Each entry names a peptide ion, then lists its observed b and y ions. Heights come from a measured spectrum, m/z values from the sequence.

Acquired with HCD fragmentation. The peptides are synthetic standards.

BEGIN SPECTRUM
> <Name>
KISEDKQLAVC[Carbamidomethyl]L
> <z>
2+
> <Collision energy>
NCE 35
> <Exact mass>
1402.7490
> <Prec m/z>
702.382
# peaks
(132.102, 0.05) <y1>
(242.186, 0.11) <b2>
(292.133, 1.00) <y2>
(329.218, 0.04) <b3>
(391.201, 0.07) <y3>
(415.224, 0.02) <b7++>
(416.241, 0.01) <y7++>
(458.261, 0.05) <b4>
(471.766, 0.03) <b8++>
(507.285, 0.12) <b9++>
(538.276, 0.01) <y9++>
(556.819, 0.05) <b10++>
(573.288, 0.15) <b5>
(575.322, 0.02) <y5>
(636.834, 0.02) <b11++>
(829.441, 0.07) <b7>
(831.476, 0.02) <y7>
(942.525, 0.10) <b8>
(946.503, 0.02) <y8>
(1013.563, 0.16) <b9>
(1075.545, 0.02) <y9>
(1112.631, 0.19) <b10>
(1162.577, 0.07) <y10>
(1275.661, 0.02) <y11>
END SPECTRUM

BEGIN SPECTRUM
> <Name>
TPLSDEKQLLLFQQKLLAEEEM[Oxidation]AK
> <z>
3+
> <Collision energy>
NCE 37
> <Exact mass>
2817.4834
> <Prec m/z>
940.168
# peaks
(147.113, 0.40) <y1>
(199.108, 1.00) <b2>
(218.150, 0.44) <y2>
(312.192, 0.50) <b3>
(365.185, 0.54) <y3>
(386.198, 0.08) <b7++>
(399.224, 0.23) <b4>
(450.227, 0.05) <b8++>
(494.228, 0.32) <y4>
(506.769, 0.16) <b9++>
(514.251, 0.45) <b5>
(563.311, 0.12) <b10++>
(589.310, 0.04) <y10++>
(619.853, 0.05) <b11++>
(623.271, 0.29) <y5>
(643.293, 0.33) <b6>
(752.313, 0.32) <y6>
(757.417, 0.04) <b13++>
(771.388, 0.35) <b7>
(790.903, 0.05) <y13++>
(821.446, 0.06) <b14++>
(823.350, 0.66) <y7>
(885.493, 0.12) <b15++>
(899.447, 0.34) <b8>
(903.987, 0.04) <y15++>
(936.434, 0.68) <y8>
(942.035, 0.09) <b16++>
(1012.531, 0.38) <b9>
(1024.558, 0.28) <y17++>
(1049.518, 0.55) <y9>
(1125.615, 0.39) <b10>
(1177.613, 0.27) <y10>
(1238.699, 0.25) <b11>
(1305.672, 0.11) <y11>
(1385.767, 0.10) <b12>
(1433.730, 0.04) <y12>
(1580.799, 0.06) <y13>
(1693.883, 0.04) <y14>
END SPECTRUM

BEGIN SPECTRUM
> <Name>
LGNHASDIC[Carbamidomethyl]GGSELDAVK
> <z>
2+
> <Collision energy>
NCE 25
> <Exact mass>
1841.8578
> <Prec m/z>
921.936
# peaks
(147.113, 0.22) <y1>
(317.218, 0.41) <y3>
(422.215, 0.22) <b4>
(493.252, 0.59) <b5>
(580.284, 0.19) <b6>
(695.311, 0.30) <b7>
(763.831, 0.41) <b15++>
(779.862, 0.63) <y15++>
(799.349, 0.70) <b16++>
(808.395, 0.33) <b8>
(818.425, 0.19) <y8>
(836.883, 0.26) <y16++>
(848.883, 0.41) <b17++>
(865.394, 0.52) <y17++>
(875.447, 0.30) <y9>
(1035.478, 0.33) <y10>
(1148.562, 0.33) <y11>
(1263.589, 0.26) <y12>
(1298.543, 0.19) <b13>
(1350.621, 1.00) <y13>
(1421.658, 0.59) <y14>
(1526.654, 0.37) <b15>
(1696.760, 0.19) <b17>
END SPECTRUM

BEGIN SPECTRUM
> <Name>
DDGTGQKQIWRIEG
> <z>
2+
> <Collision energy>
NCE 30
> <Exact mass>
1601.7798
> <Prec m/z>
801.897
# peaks
(231.061, 0.11) <b2>
(389.130, 0.15) <b4>
(474.267, 0.43) <y4>
(607.836, 0.18) <y10++>
(643.318, 0.47) <b11++>
(658.359, 0.11) <y11++>
(660.346, 0.81) <y5>
(686.870, 1.00) <y12++>
(699.860, 0.20) <b12++>
(744.384, 0.46) <y13++>
(764.381, 0.44) <b13++>
(773.430, 0.56) <y6>
(830.364, 0.25) <b8>
(901.489, 0.77) <y7>
(943.448, 0.17) <b9>
(1029.584, 0.44) <y8>
(1214.664, 0.25) <y10>
END SPECTRUM

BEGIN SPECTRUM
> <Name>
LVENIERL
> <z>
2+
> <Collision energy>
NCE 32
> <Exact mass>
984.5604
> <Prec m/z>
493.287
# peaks
(132.102, 0.03) <y1>
(213.160, 0.19) <b2>
(288.203, 0.07) <y2>
(342.202, 0.02) <b3>
(417.246, 0.11) <y3>
(530.330, 0.08) <y4>
(644.373, 0.27) <y5>
(773.415, 1.00) <y6>
(872.484, 0.19) <y7>
END SPECTRUM

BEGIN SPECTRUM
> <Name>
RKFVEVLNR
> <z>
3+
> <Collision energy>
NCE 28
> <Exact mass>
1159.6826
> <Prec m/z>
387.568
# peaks
(175.119, 0.12) <y1>
(201.627, 0.03) <y3++>
(216.640, 0.05) <b3++>
(251.161, 0.05) <y4++>
(266.174, 0.10) <b4++>
(285.203, 0.06) <b2>
(289.162, 0.33) <y2>
(330.695, 0.10) <b5++>
(380.229, 0.09) <b6++>
(402.246, 1.00) <y3>
(432.272, 0.16) <b3>
(501.314, 0.80) <y4>
(531.340, 0.18) <b4>
(630.357, 0.59) <y5>
(660.383, 0.33) <b5>
(729.425, 0.06) <y6>
(759.451, 0.06) <b6>
(876.494, 0.02) <y7>
END SPECTRUM

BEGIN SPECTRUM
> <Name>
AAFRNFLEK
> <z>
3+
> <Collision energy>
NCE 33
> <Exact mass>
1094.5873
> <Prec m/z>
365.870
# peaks
(143.081, 0.37) <b2>
(147.113, 1.00) <y1>
(276.155, 0.34) <y2>
(389.239, 0.17) <y3>
(403.730, 0.07) <y6++>
(446.251, 0.07) <b4>
(477.264, 0.32) <y7++>
(512.782, 0.24) <y8++>
(536.308, 0.04) <y4>
(560.294, 0.11) <b5>
(707.362, 0.03) <b6>
(806.452, 0.05) <y6>
END SPECTRUM

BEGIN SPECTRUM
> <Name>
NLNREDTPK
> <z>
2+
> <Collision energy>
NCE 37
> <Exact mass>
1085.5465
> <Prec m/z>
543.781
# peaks
(147.113, 0.49) <y1>
(228.134, 0.10) <b2>
(244.166, 0.88) <y2>
(345.213, 0.19) <y3>
(486.759, 0.05) <y8++>
(498.278, 0.05) <b4>
(589.283, 0.03) <y5>
(627.321, 0.06) <b5>
(742.348, 1.00) <b6>
(745.384, 0.04) <y6>
(843.396, 0.49) <b7>
(859.427, 0.15) <y7>
END SPECTRUM

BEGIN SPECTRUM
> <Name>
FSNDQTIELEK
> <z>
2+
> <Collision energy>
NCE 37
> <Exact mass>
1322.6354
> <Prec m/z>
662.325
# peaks
(147.113, 0.56) <y1>
(235.108, 0.46) <b2>
(276.155, 0.56) <y2>
(349.151, 0.05) <b3>
(389.239, 0.80) <y3>
(464.178, 0.19) <b4>
(518.282, 1.00) <y4>
(592.236, 0.02) <b5>
(631.366, 0.48) <y5>
(693.284, 0.01) <b6>
(732.414, 0.58) <y6>
(860.472, 0.19) <y7>
(975.499, 0.22) <y8>
(1089.542, 0.15) <y9>
(1176.574, 0.15) <y10>
END SPECTRUM

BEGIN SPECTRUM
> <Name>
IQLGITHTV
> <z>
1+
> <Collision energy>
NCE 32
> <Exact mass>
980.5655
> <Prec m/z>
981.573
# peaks
(219.134, 0.09) <y2>
(242.150, 0.61) <b2>
(355.234, 0.17) <b3>
(356.193, 1.00) <y3>
(412.255, 0.49) <b4>
(457.241, 0.81) <y4>
(525.340, 0.14) <b5>
(570.325, 0.11) <y5>
(626.387, 0.18) <b6>
(627.346, 0.36) <y6>
(740.430, 0.51) <y7>
(763.446, 0.50) <b7>
(864.494, 0.52) <b8>
(868.489, 0.07) <y8>
END SPECTRUM

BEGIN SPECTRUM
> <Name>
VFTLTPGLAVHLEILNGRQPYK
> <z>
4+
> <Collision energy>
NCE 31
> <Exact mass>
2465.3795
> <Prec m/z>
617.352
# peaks
(147.113, 0.07) <y1>
(247.144, 0.19) <b2>
(348.192, 0.08) <b3>
(407.229, 0.06) <y3>
(488.272, 0.03) <y8++>
(489.940, 0.07) <y12+++>
(522.963, 0.02) <y13+++>
(546.642, 0.02) <y14+++>
(584.337, 0.02) <y15+++>
(603.344, 0.06) <y16+++>
(609.336, 0.06) <y10++>
(635.695, 0.92) <y17+++>
(665.878, 0.12) <y11++>
(669.378, 0.28) <y18+++>
(734.407, 0.22) <y12++>
(748.410, 0.06) <y6>
(783.941, 0.15) <y13++>
(819.460, 0.32) <y14++>
(862.453, 0.10) <y7>
(876.002, 0.07) <y15++>
(904.513, 0.33) <y16++>
(953.039, 1.00) <y17++>
(975.537, 0.03) <y8>
(1003.563, 0.20) <y18++>
(1060.105, 0.02) <y19++>
(1088.621, 0.06) <y9>
(1217.664, 0.06) <y10>
(1330.748, 0.03) <y11>
(1467.807, 0.03) <y12>
END SPECTRUM

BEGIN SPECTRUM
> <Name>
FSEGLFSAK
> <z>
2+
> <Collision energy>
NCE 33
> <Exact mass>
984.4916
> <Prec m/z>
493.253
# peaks
(147.113, 0.23) <y1>
(218.150, 0.16) <y2>
(235.108, 0.35) <b2>
(305.182, 0.52) <y3>
(421.172, 0.03) <b4>
(452.250, 0.46) <y4>
(534.256, 0.04) <b5>
(565.334, 0.09) <y5>
(622.356, 0.68) <y6>
(751.398, 0.69) <y7>
(838.430, 1.00) <y8>
END SPECTRUM

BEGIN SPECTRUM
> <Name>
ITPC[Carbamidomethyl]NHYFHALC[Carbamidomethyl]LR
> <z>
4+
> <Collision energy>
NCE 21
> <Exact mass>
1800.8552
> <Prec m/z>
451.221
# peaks
(215.139, 0.09) <b2>
(385.211, 0.01) <y6++>
(529.915, 1.00) <y12+++>
(561.318, 0.01) <y4>
(563.598, 0.17) <y13+++>
(632.355, 0.02) <y5>
(665.827, 0.02) <y10++>
(745.843, 0.02) <y11++>
END SPECTRUM